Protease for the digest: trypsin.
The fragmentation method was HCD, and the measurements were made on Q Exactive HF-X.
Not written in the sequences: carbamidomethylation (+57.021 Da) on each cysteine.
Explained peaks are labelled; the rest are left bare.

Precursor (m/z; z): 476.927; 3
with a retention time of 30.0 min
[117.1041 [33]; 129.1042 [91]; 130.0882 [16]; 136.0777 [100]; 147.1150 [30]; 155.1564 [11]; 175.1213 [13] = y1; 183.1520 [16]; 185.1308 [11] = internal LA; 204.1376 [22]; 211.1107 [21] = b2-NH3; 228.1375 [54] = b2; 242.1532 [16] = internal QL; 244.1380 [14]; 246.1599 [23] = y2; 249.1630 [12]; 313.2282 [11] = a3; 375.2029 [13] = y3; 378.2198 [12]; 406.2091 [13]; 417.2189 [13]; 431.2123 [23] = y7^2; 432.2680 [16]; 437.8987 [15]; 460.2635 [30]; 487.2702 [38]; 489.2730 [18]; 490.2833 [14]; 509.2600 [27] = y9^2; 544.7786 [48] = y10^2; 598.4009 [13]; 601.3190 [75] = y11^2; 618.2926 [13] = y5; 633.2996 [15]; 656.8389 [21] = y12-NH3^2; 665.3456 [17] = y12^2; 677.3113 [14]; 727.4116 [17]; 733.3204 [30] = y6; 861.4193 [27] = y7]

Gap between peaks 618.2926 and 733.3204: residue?
A residue mass of 115.0269, that of aspartate (D), matches the observed gap of 115.0278.

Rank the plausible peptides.
VQLAGVKDQDEAR (high, 99%)

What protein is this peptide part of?
Multifunctional fusion protein (secF, A0A1D2LTY8, Brochothrix thermosphacta), residues 94 to 106; it is shared, with other genes numbering 1.